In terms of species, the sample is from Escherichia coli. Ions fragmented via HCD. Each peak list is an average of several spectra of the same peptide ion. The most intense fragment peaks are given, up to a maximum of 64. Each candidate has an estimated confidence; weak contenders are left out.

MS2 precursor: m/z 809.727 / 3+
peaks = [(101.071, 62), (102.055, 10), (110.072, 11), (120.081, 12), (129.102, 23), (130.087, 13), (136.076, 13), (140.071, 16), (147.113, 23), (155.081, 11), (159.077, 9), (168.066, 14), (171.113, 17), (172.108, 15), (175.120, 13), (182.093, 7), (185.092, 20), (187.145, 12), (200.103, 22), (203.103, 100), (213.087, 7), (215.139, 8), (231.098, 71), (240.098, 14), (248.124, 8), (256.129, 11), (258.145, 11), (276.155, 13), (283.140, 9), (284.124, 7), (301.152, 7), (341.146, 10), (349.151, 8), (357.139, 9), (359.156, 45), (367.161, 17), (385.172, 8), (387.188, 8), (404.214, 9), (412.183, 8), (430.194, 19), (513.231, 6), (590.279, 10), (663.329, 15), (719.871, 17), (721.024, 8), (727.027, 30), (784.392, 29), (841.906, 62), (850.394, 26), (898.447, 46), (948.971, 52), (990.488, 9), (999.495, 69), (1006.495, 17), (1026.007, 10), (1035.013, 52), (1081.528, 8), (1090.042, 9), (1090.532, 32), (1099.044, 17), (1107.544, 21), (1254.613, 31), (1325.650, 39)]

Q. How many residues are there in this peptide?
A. Its length is 21 residues.

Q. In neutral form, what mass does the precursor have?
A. 2426.159 Da [(m/z − 1.00728) × 3].

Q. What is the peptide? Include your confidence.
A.
* TEQATTIDELAFTRPYGEQEK, probability 0.99

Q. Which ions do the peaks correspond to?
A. 147.113 (y1) | 276.155 (y2) | 404.214 (y3) | 590.279 (y5) | 850.394 (y7) | 1006.495 (y8) | 1107.544 (y9) | 1254.613 (y10) | 1325.650 (y11) | 663.329 (y11(2+)) | 719.871 (y12(2+)) | 784.392 (y13(2+)) | 841.906 (y14(2+)) | 898.447 (y15(2+)) | 948.971 (y16(2+)) | 999.495 (y17(2+)) | 1035.013 (y18(2+)) | 1099.044 (y19(2+)) | 231.098 (b2) | 359.156 (b3) | 430.194 (b4) | 129.102 (y1-18) | 130.087 (y1-17) | 258.145 (y2-18) | 387.188 (y3-17) | 990.488 (y17-18(2+)) | 1026.007 (y18-18(2+)) | 1090.042 (y19-18(2+)) | 213.087 (b2-18) | 341.146 (b3-18) | 412.183 (b4-18) | 513.231 (b5-18) | 203.103 (a2) | 172.108 (int QA-28) | 187.145 (int TI-28) | 200.103 (int QA) | 215.139 (int TI) | 283.140 (int QAT-18) | 301.152 (int QAT) | 101.071 (imm Q) | 102.055 (imm E) | 120.081 (imm F) | 136.076 (imm Y)

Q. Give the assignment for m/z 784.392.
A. m/z 784.392 is y13(2+): the last 13 residues (ELAFTRPYGEQEK), charge 2+.

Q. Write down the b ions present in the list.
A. b2, b3 and b4.